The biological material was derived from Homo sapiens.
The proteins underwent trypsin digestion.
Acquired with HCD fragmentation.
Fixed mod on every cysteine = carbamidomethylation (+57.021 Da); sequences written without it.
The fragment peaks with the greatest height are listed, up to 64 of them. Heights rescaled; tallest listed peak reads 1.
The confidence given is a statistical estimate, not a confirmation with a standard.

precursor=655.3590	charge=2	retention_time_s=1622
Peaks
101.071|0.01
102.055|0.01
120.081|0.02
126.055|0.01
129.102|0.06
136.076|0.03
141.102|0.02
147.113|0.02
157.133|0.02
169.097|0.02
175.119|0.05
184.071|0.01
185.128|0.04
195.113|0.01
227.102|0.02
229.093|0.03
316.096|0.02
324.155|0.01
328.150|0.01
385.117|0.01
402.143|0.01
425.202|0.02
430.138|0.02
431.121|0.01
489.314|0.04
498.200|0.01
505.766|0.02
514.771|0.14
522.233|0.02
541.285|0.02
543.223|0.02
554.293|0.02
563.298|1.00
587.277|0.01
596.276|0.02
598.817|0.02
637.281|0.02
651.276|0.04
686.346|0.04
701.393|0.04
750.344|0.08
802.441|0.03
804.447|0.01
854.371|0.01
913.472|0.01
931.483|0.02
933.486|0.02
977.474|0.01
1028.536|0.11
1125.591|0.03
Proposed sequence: IAPPETPDSKVR
Match probability: 99%
Molecular formula: C57H96N16O19
Calculated mass: 1308.7038 Da
Share of listed intensity explained: 75%
Bond coverage: 8 of 11
Protein match: Insulin-like growth factor 2 mRNA-binding protein 1 (IGF2BP1, Q9NZI8)
Location: 441-452
Taxon: Homo sapiens
Neutral mass: 1308.703 Da
Annotated peaks:
102.055	imm. E
141.102	int(AP-CO)
157.133	a2
169.097	int(AP)
175.119	y1
185.128	b2
195.113	int(PP)
227.102	int(PE)
324.155	int(PPE)
328.150	int(PET)
425.202	int(PPET)
489.314	y4
505.766	y9-H2O^2
514.771	y9^2
554.293	y10-H2O^2
563.298	y10^2
598.817	y11^2
637.281	int(PPETPD)
701.393	y6
802.441	y7
913.472	y8-H2O
931.483	y8
1028.536	y9
1125.591	y10